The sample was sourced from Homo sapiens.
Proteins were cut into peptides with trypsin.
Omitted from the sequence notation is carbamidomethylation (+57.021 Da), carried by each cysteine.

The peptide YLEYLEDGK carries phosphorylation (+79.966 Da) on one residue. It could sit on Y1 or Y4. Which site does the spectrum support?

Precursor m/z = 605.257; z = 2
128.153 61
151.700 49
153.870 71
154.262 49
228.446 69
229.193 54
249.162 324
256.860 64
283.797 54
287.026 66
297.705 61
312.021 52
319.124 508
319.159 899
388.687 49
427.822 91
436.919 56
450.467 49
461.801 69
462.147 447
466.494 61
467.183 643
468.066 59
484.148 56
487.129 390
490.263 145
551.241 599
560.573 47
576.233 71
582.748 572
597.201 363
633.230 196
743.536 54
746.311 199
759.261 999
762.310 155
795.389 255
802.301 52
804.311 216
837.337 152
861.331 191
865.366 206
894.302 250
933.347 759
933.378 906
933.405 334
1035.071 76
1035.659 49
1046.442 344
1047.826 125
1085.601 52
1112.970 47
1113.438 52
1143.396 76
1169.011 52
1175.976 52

It sits on Y4: YLEY[Phospho]LEDGK. Y4 accounts for y7++ at 467.183, y7 at 933.347 and y8 at 1046.442, which Y1 cannot do.

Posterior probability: 0.99
What each peak is: y3 at 319.159, y6 at 804.311, y7 at 933.347, y7++ at 467.183, y8 at 1046.442, b5 at 762.310, a2 at 249.162